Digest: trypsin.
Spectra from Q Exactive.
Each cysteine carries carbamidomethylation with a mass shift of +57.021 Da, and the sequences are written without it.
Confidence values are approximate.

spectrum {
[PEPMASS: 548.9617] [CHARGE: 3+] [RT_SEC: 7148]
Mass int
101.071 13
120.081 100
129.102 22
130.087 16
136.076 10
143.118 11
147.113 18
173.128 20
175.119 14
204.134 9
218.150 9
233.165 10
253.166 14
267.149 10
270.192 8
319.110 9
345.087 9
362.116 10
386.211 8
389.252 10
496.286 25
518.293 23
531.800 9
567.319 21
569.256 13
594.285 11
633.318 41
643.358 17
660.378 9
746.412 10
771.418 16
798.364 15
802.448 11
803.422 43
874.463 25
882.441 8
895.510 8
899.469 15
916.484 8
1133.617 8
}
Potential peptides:
1. LRPEFQAGLDELTR [very high]
PTMs: none | Chemical formula: C72H117N21O23 | Mass error: +0.1 ppm | Matched intensity: 59% | Bonds covered: 10 of 13 | Measured neutral mass: 1643.863 Da | Order not fixed by the main ion series: L1-R2, P3-E4, L12-T13
Ion assignments:
m/z 101.071: Imm-Q
m/z 120.081: Imm-F
m/z 175.119: y1
m/z 253.166: b2-NH3
m/z 270.192: b2
m/z 386.211: b6 2+
m/z 389.252: y3
m/z 496.286: b4
m/z 518.293: y4
m/z 633.318: y5
m/z 643.358: b5
m/z 746.412: y6
m/z 771.418: b6
m/z 803.422: y7
m/z 874.463: y8
m/z 882.441: b8-NH3
m/z 899.469: b8